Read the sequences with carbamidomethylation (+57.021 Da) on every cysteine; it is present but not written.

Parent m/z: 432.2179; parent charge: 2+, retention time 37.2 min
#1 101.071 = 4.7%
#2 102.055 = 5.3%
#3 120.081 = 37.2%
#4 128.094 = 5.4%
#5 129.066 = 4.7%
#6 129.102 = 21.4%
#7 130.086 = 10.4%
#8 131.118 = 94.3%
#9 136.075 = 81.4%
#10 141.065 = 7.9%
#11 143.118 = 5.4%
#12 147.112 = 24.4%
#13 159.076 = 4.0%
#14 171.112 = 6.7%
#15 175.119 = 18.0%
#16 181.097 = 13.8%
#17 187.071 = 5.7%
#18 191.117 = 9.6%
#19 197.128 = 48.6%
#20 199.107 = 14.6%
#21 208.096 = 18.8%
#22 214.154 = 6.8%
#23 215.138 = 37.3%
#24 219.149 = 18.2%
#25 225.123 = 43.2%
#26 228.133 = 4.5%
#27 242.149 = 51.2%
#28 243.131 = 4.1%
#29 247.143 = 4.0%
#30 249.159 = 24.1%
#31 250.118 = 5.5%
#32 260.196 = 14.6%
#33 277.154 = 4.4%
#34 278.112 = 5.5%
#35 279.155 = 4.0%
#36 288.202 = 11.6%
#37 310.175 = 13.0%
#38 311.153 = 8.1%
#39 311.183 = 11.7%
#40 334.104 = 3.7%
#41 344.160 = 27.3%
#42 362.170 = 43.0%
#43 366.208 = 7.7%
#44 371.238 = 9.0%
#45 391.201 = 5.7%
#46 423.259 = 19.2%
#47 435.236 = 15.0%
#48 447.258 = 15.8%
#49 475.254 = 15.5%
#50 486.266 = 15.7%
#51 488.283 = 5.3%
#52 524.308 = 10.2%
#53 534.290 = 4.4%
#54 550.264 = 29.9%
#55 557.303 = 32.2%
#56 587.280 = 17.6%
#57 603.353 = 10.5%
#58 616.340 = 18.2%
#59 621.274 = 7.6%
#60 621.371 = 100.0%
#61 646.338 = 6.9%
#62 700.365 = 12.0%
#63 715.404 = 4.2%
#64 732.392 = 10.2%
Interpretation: ELADM[Oxidation]LR
Confidence in the match: 0.75
Could also be: ELADM[Oxidation]IR (confidence 0.15)
Leucine and isoleucine cannot be told apart here.
Measured neutral mass: 862.421 Da
Peak assignments for the first candidate:
102.055  a1
175.119  y1
215.138  a2
225.123  b2-H2O
243.131  b2
279.155  y5-CH4SO++
288.202  y2
311.153  y5++
371.238  y3-CH4SO
435.236  y3
486.266  y4-CH4SO
550.264  y4
557.303  y5-CH4SO

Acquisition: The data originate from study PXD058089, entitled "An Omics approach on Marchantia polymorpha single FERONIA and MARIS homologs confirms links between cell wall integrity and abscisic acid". The sample is from Marchantia polymorpha. Experimental condition: run type: fraction series; material: thallus with rhizoids; pooled conditions: Tak-1, Tak-2, Mpfer-1, Mpmri-1; extract: strong cation exchange fractionation; fraction: SCX fraction 5. The protease here was trypsin. Acquisition: HCD on Q Exactive Plus.